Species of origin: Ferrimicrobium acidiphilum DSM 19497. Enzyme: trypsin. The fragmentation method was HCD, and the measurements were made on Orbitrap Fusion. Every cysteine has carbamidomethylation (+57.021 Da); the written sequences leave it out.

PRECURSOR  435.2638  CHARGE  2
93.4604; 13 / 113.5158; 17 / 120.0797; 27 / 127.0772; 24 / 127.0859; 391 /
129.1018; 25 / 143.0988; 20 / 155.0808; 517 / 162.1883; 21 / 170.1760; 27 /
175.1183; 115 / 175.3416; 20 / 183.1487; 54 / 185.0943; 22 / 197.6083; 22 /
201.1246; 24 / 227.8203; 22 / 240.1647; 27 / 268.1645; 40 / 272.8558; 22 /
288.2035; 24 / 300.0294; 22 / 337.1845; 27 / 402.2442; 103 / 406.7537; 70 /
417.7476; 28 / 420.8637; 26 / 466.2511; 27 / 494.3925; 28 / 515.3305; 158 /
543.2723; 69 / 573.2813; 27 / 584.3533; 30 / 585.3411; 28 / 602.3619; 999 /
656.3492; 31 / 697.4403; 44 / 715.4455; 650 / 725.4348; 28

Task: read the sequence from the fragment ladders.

With a charge of 2+, the precursor at m/z 435.2638 amounts to 868.513 Da as a neutral molecule.

y ladder, starting at 19.018 for water plus a proton, read from the C-terminus:
y1 175.1183: +156.1005 = R
y2 288.2035: +113.0852 = L/I
y3 402.2442: +114.0407 = N
y4 515.3305: +113.0863 = L/I
y5 602.3619: +87.0314 = S
y6 715.4455: +113.0836 = L/I
Beyond the last y ion, up to the whole peptide (MH+): 154.07 = perhaps G + P (order unknown)

b series (read from the N-terminus; start 1.007, a proton):
b2 155.0808: +154.0735 = perhaps G + P (order unknown)
b3 268.1645: +113.0837 = L/I

Combined: [154.0735 Da]LSLNLR. These steps give only the mass of each gap. Any L could be I.

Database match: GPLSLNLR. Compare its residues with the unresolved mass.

GP weighs 154.074, for the gap of 154.0735.
The whole peptide comes to 868.513 Da, against 868.513 measured.

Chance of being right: 99%
Matched peaks: 127.0859 is a2; 155.0808 is b2; 175.1183 is y1; 201.1246 is int(LS); 268.1645 is b3; 288.2035 is y2; 337.1845 is b4-H2O; 402.2442 is y3; 406.7537 is y7++; 515.3305 is y4; 584.3533 is y5-H2O; 585.3411 is y5-NH3; 602.3619 is y5; 697.4403 is y6-H2O; 715.4455 is y6